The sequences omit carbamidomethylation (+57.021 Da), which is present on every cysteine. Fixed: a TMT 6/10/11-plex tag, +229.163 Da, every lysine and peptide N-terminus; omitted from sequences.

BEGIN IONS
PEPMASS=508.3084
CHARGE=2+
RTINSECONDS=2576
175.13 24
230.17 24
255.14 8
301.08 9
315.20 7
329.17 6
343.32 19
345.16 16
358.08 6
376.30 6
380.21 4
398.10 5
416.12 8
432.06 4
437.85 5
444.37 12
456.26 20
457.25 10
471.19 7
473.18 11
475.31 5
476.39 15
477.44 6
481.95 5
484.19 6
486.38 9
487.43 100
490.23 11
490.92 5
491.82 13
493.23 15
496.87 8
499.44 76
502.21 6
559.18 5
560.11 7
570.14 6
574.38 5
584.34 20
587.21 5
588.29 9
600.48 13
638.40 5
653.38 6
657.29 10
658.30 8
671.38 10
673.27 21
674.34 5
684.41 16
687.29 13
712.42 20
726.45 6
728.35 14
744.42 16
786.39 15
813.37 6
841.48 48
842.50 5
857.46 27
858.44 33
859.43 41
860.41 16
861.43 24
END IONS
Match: VQLSSPR (prob. 0.95)
Formula: C41[13C]4H79N12[15N]O13
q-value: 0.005
Protein match: Alpha-mannosidase 2C1 (MAN2C1, Q9NTJ4)
Residues: 488-494
Organism: Homo sapiens
Precursor neutral mass: 1014.602 Da
Ion assignments: 175.13 y1, 255.14 y2-17, 301.08 a1, 329.17 b1, 499.44 parent-18^2, 559.18 y5, 657.29 b4, 687.29 y6, 726.45 b5-18, 744.42 b5, 841.48 b6, 842.50 b6 iso1

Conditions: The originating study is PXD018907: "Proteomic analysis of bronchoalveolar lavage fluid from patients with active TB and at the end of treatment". Sampled organism(s): Homo sapiens. Sample details: material: bronchoalveolar lavage fluid supernatant; mixed groups: active TB pretreatment and end of treatment in one TMT set; extract: albumin and IgG depleted, C18 StageTip fractionated peptides; fraction: fraction 3. Cleavage enzyme: trypsin. The measurements used Orbitrap Fusion Lumos as the mass spectrometer and CID for fragmentation. Fragment masses are of low resolution, good to about 0.5 m/z.